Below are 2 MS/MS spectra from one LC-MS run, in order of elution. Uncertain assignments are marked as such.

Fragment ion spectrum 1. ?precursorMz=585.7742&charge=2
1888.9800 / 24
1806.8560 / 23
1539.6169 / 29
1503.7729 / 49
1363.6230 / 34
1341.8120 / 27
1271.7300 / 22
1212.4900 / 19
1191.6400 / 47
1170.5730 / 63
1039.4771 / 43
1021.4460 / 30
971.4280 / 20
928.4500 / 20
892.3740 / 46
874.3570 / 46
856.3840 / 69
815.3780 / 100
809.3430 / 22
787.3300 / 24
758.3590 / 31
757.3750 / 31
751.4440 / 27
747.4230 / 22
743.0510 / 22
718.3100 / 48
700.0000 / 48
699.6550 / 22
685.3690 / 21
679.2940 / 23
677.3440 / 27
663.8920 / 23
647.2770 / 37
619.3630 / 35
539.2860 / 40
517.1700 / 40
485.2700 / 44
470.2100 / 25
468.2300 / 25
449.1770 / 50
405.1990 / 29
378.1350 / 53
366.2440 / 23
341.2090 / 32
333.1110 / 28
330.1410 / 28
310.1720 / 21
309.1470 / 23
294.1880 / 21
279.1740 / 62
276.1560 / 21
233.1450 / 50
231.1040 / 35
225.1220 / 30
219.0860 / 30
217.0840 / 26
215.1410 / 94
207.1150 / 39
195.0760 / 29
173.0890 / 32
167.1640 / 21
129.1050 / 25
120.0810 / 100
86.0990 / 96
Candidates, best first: {"TEM[+15.9949]APTASSFL": "90%"}
Formula: C50H79N11O19S
Precursor error: +5.5 ppm
Intensity explained: 25%
Protein match: ADP-ribosylation factor-like protein 4D (ARL4D, P49703)
Position in protein: 6-16
Neutral mass: 1169.534 Da
Identified fragments:
- 86.0990: immonium L/I
- 120.0810: immonium F
- 279.1740: y2
- 378.1350: b3
- 449.1770: b4
- 647.2770: b6
- 718.3100: b7
- 787.3300: b8-H2O
- 874.3570: b9-H2O
- 892.3740: b9
- 1021.4460: b10-H2O

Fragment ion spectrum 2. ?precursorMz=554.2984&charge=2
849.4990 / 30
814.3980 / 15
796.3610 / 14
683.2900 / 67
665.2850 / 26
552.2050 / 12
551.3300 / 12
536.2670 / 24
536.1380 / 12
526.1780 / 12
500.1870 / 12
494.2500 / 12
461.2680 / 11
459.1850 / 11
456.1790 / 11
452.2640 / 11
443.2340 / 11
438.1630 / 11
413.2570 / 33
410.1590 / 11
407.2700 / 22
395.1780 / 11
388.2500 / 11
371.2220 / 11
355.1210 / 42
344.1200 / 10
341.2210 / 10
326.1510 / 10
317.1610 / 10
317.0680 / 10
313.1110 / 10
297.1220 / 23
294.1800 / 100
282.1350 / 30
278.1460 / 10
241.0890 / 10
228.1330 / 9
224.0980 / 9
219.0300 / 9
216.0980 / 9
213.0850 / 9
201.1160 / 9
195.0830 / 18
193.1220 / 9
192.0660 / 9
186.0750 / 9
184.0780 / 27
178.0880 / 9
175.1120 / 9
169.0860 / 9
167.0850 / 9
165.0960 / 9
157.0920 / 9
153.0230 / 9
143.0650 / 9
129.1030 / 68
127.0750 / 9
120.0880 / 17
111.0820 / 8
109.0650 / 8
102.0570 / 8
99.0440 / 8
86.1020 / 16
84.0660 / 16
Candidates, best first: not identified
Neutral mass: 1106.582 Da

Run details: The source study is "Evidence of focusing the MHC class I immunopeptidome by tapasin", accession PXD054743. The material is from Homo sapiens. The study asks whether the peptide-editing chaperone tapasin focuses the MHC class I peptide repertoire toward high-affinity ligands. MHC class I peptides were eluted from 721.220 cells engineered to express tapasin and one of three closely related allomorphs: HLA-B*44:02 (tapasin dependent), HLA-B*44:05 (tapasin independent) or HLA-B*44:05 W147A (tapasin dependent). The peptides of each line were fractionated into pools and analysed by mass spectrometry. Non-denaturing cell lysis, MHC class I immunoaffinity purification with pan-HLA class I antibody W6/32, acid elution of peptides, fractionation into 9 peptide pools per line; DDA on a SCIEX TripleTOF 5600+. Experimental condition: strain: LCL 721.220; material: B-lymphoblast cell line; genotype: HLA-B*44:05 W147A mutant with tapasin; extract: MHC class I immunoaffinity purified peptides, acid eluted; fraction: 1. No protease was used to prepare these peptides. MS/MS acquired on TripleTOF 5600.